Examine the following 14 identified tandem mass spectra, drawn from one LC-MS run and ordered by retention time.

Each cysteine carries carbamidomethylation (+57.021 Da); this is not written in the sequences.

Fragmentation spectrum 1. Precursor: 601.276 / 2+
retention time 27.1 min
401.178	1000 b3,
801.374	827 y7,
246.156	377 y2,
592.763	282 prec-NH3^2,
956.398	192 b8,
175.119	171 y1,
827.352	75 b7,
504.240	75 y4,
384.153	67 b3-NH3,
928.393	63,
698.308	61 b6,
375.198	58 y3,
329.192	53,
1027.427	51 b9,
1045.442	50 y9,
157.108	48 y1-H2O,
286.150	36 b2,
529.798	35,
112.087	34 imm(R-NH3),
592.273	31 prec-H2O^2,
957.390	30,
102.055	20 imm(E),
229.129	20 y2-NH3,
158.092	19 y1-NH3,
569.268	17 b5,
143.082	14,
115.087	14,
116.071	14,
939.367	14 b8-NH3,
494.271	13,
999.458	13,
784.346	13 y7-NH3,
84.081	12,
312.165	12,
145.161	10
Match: REDPAEEEAR (near certain, 99%)
PTMs: none
Calculated monoisotopic mass: 1200.5371 Da
Backbone bonds with an ion: 8 of 9
Protein's organism: Pseudomonas aeruginosa

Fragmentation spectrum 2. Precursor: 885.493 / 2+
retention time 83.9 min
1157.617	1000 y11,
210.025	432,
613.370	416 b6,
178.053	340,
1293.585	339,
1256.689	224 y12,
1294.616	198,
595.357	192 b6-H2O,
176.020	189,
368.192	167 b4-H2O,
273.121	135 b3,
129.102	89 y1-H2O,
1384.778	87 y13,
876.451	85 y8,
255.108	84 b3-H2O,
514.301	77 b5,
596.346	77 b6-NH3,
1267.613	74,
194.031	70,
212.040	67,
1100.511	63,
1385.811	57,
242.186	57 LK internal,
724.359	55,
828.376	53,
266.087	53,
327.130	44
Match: NGTLKVPAINVNDSVTK (very likely, 90%)
PTMs: none
Calculated monoisotopic mass: 1768.9683 Da
Backbone bonds with an ion: 5 of 16
Protein's organism: Pseudomonas aeruginosa

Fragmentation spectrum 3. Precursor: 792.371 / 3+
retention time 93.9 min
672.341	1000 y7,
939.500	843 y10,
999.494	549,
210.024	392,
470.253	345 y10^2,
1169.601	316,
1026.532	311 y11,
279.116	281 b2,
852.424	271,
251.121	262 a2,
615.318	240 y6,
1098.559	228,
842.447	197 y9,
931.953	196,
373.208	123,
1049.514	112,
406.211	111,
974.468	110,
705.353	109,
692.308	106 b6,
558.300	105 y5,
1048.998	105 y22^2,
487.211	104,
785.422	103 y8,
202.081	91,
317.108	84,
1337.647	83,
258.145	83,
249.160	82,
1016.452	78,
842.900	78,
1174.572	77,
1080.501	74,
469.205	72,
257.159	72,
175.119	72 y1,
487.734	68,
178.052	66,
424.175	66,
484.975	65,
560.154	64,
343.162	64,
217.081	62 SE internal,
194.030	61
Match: MFINADPDAGTSESPGIGGPTGQR (very likely, 90%)
PTMs: none
Calculated monoisotopic mass: 2374.0859 Da
Backbone bonds with an ion: 10 of 23
Protein's organism: Pseudomonas aeruginosa
Apparently also in the isolation window: NSDVAVFFGGQTTNK [z=2] - 202.081 -> b2, 317.108 -> b3, 487.211 -> b5, 705.353 -> y7, 852.424 -> y8, 999.494 -> y9, 1098.559 -> y10, 1169.601 -> y11

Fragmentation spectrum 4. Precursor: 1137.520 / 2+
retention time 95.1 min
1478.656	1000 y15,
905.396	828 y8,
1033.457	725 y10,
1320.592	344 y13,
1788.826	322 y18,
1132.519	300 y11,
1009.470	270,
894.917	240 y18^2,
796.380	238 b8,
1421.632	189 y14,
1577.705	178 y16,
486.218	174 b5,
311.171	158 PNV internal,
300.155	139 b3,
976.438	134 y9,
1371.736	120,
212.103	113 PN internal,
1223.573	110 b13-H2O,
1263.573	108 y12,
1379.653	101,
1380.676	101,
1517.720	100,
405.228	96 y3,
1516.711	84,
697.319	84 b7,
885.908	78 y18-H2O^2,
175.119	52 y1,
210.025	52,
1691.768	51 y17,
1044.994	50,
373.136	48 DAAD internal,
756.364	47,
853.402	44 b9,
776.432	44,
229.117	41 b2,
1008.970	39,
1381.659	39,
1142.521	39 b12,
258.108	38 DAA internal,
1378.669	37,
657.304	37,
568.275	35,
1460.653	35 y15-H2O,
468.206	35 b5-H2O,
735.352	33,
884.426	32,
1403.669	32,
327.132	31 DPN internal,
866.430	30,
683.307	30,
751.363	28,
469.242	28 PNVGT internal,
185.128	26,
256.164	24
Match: LDAADPNVGTGMVGAPACGDVMR (near certain, 99%)
PTMs: only the fixed ones
Calculated monoisotopic mass: 2273.0239 Da
Backbone bonds with an ion: 15 of 22
Protein's organism: Pseudomonas aeruginosa

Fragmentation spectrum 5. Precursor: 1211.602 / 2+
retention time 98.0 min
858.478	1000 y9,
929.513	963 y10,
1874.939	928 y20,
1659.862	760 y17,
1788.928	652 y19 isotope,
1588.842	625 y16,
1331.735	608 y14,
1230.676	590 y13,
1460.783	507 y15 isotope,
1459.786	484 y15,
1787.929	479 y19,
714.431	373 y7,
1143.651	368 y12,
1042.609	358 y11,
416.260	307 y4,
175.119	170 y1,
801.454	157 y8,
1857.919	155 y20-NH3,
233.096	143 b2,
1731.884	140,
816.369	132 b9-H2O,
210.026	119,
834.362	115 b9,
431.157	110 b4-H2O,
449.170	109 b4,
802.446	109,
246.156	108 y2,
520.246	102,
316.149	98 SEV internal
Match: TMSEVSGAAEQTSTLAGSGQLGLAR (near certain, 99%)
PTMs: none
Calculated monoisotopic mass: 2421.1806 Da
Backbone bonds with an ion: 18 of 24
Protein's organism: Pseudomonas aeruginosa

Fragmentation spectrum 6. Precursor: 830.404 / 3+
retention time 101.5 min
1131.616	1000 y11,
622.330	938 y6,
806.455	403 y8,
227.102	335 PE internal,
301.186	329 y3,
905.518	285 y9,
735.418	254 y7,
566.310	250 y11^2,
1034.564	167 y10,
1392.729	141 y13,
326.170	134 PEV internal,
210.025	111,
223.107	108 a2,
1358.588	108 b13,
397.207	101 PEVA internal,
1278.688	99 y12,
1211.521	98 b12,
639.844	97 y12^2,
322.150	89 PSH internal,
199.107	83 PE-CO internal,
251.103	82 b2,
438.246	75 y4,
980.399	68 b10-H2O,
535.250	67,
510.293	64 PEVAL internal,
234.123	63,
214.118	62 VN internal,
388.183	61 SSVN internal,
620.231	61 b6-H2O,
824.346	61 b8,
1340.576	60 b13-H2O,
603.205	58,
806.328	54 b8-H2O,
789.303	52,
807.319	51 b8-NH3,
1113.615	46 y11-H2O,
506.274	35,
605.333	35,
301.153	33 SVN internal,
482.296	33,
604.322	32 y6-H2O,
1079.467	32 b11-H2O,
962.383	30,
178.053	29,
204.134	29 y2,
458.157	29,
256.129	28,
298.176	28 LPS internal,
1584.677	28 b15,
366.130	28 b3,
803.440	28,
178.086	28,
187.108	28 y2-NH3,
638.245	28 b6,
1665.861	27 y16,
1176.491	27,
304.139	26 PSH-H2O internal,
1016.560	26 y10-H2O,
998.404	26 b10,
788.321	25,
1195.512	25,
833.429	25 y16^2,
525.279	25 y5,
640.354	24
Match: YSDNGTSVSSVNFPEVALPSHPGK (near certain, 99%)
PTMs: none
Calculated monoisotopic mass: 2488.1870 Da
Backbone bonds with an ion: 17 of 23
Protein's organism: Pseudomonas aeruginosa

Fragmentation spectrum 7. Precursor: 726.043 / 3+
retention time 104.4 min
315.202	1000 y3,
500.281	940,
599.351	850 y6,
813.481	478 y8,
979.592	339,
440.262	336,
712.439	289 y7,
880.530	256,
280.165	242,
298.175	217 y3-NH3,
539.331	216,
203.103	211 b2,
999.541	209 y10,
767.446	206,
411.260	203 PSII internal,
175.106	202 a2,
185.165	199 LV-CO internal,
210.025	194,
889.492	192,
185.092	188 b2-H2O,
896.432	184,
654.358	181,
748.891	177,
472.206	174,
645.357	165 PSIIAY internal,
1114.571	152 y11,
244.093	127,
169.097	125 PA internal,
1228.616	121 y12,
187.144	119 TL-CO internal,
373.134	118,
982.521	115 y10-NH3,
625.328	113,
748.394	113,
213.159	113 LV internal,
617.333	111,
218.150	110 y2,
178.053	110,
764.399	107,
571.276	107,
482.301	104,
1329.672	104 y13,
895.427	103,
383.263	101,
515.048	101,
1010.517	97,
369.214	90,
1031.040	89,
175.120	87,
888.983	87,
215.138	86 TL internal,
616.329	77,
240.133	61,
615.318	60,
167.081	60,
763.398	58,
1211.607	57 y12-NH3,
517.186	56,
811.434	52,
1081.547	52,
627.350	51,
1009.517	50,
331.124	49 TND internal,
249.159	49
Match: TTPSIIAYTNDGETLVGQPAK (near certain, 99%)
PTMs: none
Calculated monoisotopic mass: 2175.1059 Da
Backbone bonds with an ion: 10 of 20
Protein's organism: Pseudomonas aeruginosa

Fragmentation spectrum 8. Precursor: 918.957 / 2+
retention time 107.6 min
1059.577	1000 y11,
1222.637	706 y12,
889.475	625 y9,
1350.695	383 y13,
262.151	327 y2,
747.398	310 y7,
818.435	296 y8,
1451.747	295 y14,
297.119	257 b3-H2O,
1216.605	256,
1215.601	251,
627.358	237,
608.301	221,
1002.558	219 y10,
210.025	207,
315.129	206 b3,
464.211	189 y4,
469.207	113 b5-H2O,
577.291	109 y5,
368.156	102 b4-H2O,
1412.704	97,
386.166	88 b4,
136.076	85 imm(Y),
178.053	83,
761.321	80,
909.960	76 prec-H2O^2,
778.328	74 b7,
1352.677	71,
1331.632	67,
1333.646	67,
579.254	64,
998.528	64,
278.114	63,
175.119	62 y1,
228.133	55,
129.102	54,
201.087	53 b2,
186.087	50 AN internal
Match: EANATQYGLAAGLLSDSR (near certain, 99%)
PTMs: none
Calculated monoisotopic mass: 1835.9014 Da
Backbone bonds with an ion: 14 of 17
Protein's organism: Pseudomonas aeruginosa

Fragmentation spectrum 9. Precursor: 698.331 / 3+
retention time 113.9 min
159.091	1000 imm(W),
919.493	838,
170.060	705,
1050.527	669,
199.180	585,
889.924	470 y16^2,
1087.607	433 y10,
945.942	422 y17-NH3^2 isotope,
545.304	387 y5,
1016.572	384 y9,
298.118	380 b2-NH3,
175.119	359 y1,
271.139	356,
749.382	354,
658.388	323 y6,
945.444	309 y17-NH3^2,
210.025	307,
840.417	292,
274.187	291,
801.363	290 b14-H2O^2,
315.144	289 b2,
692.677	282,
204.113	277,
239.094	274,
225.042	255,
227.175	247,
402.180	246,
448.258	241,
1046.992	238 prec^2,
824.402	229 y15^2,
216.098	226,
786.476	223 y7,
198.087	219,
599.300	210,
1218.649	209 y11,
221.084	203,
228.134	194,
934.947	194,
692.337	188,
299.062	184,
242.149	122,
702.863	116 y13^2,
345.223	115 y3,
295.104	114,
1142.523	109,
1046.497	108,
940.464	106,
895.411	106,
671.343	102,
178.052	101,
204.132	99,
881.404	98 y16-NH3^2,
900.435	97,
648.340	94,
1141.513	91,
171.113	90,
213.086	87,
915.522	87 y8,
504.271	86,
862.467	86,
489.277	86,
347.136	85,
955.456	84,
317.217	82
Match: WQMNEDAMATEKLAEGIR (near certain, 99%)
PTMs: none
Calculated monoisotopic mass: 2091.9718 Da
Backbone bonds with an ion: 12 of 17
Protein's organism: Pseudomonas aeruginosa
Apparently also in the isolation window: ASGMMGLTAEMLGK [z=2] - 204.132 -> y2, 216.098 -> b3, 317.217 -> y3, 347.136 -> b4, 448.258 -> y4, 648.340 -> y6, 749.382 -> y7, 862.467 -> y8, 919.493 -> y9, 1050.527 -> y10

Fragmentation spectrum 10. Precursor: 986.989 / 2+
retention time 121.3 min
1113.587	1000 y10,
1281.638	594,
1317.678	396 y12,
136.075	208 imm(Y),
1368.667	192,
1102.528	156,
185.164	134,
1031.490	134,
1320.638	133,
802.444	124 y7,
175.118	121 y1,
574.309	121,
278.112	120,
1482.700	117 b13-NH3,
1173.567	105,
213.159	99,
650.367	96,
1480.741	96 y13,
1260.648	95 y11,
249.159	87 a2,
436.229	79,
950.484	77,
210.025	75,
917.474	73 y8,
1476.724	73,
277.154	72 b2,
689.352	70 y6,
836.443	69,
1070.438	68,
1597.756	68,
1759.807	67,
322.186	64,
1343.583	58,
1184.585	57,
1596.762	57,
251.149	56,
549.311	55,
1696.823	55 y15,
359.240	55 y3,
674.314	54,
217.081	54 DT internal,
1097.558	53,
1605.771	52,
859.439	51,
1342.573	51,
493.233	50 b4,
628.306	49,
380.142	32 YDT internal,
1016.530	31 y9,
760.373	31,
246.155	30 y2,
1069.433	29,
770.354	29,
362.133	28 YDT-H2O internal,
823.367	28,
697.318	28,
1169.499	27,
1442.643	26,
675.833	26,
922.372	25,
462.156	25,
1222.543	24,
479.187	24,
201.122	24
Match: LYDTYGFPVDLTNDIAR (near certain, 99%)
PTMs: none
Calculated monoisotopic mass: 1971.9578 Da
Backbone bonds with an ion: 12 of 16
Protein's organism: Pseudomonas aeruginosa

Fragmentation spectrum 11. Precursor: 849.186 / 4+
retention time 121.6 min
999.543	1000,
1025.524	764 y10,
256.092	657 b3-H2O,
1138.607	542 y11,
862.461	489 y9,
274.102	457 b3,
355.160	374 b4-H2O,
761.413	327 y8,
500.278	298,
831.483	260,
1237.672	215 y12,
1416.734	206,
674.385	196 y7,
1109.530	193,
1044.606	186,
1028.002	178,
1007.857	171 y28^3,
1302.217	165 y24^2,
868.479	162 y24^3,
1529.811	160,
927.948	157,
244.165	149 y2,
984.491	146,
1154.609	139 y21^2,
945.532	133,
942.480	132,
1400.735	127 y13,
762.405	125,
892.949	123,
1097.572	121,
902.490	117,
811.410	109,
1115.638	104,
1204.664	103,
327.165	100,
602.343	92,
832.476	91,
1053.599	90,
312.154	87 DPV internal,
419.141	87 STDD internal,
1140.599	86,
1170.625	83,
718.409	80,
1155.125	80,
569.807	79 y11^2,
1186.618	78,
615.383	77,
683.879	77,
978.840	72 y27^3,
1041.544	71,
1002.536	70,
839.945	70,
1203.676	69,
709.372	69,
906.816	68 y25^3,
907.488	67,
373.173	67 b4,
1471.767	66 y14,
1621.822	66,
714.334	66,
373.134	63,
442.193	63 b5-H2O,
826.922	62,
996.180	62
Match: DASVSTDDPVVNLRPENLAYVIYTSGSTGKPK (very likely, 90%)
PTMs: none
Calculated monoisotopic mass: 3392.7100 Da
Backbone bonds with an ion: 15 of 31
Protein's organism: Pseudomonas aeruginosa

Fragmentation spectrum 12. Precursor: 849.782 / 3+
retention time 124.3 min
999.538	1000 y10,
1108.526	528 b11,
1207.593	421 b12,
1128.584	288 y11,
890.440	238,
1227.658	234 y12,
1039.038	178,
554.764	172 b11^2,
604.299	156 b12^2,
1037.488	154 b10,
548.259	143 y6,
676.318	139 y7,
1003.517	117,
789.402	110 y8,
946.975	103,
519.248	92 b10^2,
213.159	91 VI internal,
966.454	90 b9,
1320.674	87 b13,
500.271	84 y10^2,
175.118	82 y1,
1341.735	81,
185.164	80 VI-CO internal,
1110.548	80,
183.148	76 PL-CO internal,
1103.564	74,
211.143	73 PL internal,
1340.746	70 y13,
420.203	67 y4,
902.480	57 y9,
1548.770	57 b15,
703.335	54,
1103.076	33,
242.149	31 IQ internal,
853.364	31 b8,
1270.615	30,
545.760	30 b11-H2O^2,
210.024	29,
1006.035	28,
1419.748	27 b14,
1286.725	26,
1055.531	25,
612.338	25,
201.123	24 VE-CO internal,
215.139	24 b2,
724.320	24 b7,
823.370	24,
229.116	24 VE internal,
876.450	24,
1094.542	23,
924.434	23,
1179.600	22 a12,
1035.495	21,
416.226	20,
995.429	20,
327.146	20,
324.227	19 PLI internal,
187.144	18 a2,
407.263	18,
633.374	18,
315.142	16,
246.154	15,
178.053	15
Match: TLAEGHDEIAAVIVEPLIQGAGGMR (near certain, 99%)
PTMs: none
Calculated monoisotopic mass: 2546.3163 Da
Backbone bonds with an ion: 16 of 24
Protein's organism: Pseudomonas aeruginosa

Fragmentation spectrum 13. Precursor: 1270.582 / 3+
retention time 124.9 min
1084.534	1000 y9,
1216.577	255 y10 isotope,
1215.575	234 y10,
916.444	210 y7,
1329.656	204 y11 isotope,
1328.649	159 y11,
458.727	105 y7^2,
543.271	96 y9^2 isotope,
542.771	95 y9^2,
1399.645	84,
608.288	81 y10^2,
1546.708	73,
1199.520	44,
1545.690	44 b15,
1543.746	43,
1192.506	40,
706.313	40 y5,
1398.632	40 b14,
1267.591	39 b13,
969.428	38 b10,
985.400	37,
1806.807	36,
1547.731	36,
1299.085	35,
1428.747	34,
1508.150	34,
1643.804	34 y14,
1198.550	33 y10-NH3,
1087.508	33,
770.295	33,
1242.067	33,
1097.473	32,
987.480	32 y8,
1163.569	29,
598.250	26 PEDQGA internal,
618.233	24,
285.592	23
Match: AKPEDQGAGDQGLMFGYASNETDVLMPAPICFSHR (very likely, 90%)
PTMs: only the fixed ones
Calculated monoisotopic mass: 3808.7284 Da
Backbone bonds with an ion: 11 of 34
Protein's organism: Pseudomonas aeruginosa

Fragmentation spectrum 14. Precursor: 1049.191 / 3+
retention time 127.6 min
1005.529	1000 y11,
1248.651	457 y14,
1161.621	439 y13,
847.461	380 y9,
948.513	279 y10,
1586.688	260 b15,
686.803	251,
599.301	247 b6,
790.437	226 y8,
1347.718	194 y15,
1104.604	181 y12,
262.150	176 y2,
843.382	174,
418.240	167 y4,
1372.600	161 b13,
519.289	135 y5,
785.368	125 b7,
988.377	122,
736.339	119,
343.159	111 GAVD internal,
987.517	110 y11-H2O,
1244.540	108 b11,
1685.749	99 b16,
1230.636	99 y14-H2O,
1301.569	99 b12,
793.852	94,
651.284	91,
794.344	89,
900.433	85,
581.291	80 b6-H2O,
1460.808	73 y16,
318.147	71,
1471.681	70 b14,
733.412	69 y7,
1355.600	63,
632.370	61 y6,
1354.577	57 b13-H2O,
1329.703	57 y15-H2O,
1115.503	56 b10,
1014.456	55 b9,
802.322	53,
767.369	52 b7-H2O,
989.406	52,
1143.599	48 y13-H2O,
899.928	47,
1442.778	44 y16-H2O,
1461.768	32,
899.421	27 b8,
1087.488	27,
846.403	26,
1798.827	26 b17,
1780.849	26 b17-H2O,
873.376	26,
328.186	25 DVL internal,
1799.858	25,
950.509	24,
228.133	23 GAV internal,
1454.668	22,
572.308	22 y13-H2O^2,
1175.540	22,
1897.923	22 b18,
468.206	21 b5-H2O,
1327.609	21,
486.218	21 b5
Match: TTGPEIWNDTEGAVDVLVSGVGTGGTLTGVSR (near certain, 99%)
PTMs: none
Calculated monoisotopic mass: 3144.5575 Da
Backbone bonds with an ion: 25 of 31
Protein's organism: Pseudomonas aeruginosa

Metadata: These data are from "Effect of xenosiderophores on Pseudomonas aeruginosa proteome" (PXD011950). The biological material was derived from Pseudomonas aeruginosa PAO1. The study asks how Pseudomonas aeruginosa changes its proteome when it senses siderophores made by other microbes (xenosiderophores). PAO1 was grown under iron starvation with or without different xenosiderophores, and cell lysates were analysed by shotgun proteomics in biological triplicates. Protease for the digest: trypsin. What were the spectra measured on? Q Exactive.